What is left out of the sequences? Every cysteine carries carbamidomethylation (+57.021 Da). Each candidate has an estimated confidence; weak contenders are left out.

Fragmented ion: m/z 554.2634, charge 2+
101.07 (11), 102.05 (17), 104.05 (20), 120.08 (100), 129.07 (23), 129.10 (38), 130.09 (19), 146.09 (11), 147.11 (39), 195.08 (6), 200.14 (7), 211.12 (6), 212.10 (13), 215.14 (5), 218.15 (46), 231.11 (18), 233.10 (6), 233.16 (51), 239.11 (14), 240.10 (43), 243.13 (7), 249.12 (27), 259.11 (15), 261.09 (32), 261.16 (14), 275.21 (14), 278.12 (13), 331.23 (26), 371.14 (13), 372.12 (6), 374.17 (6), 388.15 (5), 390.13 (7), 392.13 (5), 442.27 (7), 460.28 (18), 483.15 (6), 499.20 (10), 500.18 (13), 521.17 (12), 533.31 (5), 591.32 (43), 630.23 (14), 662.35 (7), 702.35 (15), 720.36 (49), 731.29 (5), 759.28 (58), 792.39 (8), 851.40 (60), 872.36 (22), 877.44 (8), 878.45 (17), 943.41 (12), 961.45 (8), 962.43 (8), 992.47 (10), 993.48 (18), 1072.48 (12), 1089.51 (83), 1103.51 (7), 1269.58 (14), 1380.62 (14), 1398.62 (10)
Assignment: QQMEMEIAK (99%)
Molecular formula: C45H78N12O16S2; Theoretical neutral mass: 1106.5100 Da; Precursor error: +2.0 ppm; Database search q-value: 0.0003; Neutral mass: 1106.512 Da; Order taken from the database: none
Fragment matches: 851.40 [y7+], 759.28 [b6-H2O+], 720.36 [y6+], 218.15 [y2+], 240.10 [b2-NH3+], 591.32 [y5+], 147.11 [y1+], 129.10 [y1-H2O+], 261.09 [int(ME)], 331.23 [y3+], 872.36 [b7-H2O+], 104.05 [Imm-M], 130.09 [y1-NH3+], 460.28 [y4+], 102.05 [Imm-E], 702.35 [y6-H2O+], 239.11 [b2-H2O+], 630.23 [b5-H2O+], 371.14 [b3-NH3+], 500.18 [b4-NH3+], 943.41 [b8-H2O+], 521.17 [int(MEME)], 101.07 [a1+], 499.20 [b4-H2O+], 962.43 [y8-NH3+], 961.45 [y8-H2O+], 442.27 [y4-H2O+], 390.13 [int(EME)], 243.13 [int(EI)], 200.14 [y2-H2O+], 372.12 [int(EME-H2O)], 233.10 [int(ME-CO)], 374.17 [int(MEI)], 215.14 [int(EI-CO)]

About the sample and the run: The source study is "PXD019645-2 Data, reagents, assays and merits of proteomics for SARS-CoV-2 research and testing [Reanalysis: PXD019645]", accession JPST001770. Protein digestion was performed with trypsin. Mass spectrometer: Orbitrap Fusion Lumos.